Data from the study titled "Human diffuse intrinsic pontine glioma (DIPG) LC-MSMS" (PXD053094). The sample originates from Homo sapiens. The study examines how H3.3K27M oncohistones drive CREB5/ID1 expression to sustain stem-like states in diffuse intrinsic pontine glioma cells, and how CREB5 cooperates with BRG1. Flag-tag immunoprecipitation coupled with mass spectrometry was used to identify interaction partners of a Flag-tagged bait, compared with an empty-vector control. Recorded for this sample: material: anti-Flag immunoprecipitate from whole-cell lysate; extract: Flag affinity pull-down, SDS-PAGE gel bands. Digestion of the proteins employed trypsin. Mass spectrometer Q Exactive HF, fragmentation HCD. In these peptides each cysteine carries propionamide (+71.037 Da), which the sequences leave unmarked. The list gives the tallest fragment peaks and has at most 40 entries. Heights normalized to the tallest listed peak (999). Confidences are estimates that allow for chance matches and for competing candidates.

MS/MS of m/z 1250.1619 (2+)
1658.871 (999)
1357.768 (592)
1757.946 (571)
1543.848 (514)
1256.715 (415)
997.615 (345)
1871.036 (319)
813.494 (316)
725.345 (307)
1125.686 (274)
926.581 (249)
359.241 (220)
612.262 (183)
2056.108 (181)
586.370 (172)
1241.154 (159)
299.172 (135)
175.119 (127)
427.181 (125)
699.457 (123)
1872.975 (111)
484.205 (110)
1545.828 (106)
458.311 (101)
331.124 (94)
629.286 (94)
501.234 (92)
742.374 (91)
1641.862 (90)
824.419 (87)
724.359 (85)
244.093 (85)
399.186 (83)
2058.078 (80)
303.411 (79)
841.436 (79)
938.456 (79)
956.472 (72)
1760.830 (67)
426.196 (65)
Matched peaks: y1 +R at 175.119 | y3 +AL at 359.241 | y4 +V at 458.311 | y5 +Q at 586.370 | y6 +L at 699.457 | y7 +N at 813.494 | y8 +L at 926.581 | y9 +A at 997.615 | y10 +Q at 1125.686 | y11 +M at 1256.715 | y12 +T at 1357.768 | y13 +W at 1543.848 | y14 +D at 1658.871 | y15 +V at 1757.946 | y16 +L at 1871.036 | y18 +GQ at 2056.108 | b2 +QD at 244.093 | b3 +S at 331.124 | b5 +LG at 501.234 | b6 +Q at 629.286 | b7 +L at 742.374 | b8 +V at 841.436 | b9 +D at 956.472 | y14-17 at 1641.862 | b4-18 at 426.196 | b4-17 at 427.181 | b5-17 at 484.205 | b6-17 at 612.262 | b7-18 at 724.359 | b7-17 at 725.345 | b8-17 at 824.419 | b9-18 at 938.456 | precursor-18^2 at 1241.154 | int(LGQ) at 299.172
Assignment: QDSLGQLVDWTMQALNLQVALR
Confidence in the match: near certain, 99%
Mods: none; Elemental formula: C109H179N31O34S; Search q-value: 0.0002; Protein's organism: Homo sapiens; Stretches of unproven order: Q1-D2, A20-L21